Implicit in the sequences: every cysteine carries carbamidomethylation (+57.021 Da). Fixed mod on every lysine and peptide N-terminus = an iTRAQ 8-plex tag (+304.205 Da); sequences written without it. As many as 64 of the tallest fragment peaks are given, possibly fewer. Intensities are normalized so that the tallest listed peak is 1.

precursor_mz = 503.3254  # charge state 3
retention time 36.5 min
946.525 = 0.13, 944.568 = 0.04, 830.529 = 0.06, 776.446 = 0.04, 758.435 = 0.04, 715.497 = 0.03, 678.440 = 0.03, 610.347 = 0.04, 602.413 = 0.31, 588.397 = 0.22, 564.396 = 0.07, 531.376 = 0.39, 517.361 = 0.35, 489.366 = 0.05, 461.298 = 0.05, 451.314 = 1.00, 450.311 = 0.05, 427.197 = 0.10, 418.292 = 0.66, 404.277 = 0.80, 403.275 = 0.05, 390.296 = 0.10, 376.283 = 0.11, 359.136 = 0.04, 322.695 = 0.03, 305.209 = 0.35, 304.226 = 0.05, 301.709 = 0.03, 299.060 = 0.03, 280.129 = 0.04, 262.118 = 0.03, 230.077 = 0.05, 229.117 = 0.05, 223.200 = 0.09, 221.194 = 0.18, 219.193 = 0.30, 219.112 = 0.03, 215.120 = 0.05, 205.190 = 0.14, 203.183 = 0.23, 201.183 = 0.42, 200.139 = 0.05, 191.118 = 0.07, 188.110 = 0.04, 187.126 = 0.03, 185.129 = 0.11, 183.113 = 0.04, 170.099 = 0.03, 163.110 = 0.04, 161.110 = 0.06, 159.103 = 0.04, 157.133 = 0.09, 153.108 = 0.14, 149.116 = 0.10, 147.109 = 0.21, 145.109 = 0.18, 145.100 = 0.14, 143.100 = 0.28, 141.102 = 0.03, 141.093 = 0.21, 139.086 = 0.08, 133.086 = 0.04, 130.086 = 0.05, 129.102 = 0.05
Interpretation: IIALDNLK 99%
Modifications: only the fixed ones | Elemental formula: C55[13C]14H122N16[15N]2O18 | Monoisotopic mass: 1506.9595 Da | Error: -3.4 ppm | Explained intensity: 34% | Bond coverage: 7 of 7 | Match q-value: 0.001 | Protein: NAD-dependent epimerase/dehydratase (MAE_46390, B0JUL3) | Protein positions: 31-38 | Species: Microcystis aeruginosa | Order not shown by the fragments: none
Peak identities: 451.314 (y1) | 564.396 (y2) | 678.440 (y3) | 418.292 (b1) | 531.376 (b2) | 602.413 (b3) | 715.497 (b4) | 830.529 (b5) | 944.568 (b6) | 776.446 (y4-NH3) | 390.296 (a1) | 305.209 (cleaved tag)

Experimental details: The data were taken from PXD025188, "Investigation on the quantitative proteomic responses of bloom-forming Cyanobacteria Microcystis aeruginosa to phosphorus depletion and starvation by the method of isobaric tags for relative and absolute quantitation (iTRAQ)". Biological source: Microcystis aeruginosa. Cells ground in liquid nitrogen, TCA/acetone precipitation, SDT lysis, FASP trypsin digestion, 8-plex iTRAQ labelling, pooled, SCX fractionation into 15 fractions, C18 nanoLC-MS/MS (60 min) on Q Exactive, positive mode, top-10 HCD. Recorded for this sample: strain: FACHB-905; material: cells; medium: BG-11 with varied phosphorus; time: 7 days; mixed conditions: phosphorus 5.4 mg/L (2 replicates), 0.054 mg/L (3 replicates), 0 mg/L (3 replicates); fraction: SCX fraction 7. The digesting enzyme was trypsin. Fragment spectra were generated by HCD and measured on Q Exactive HF.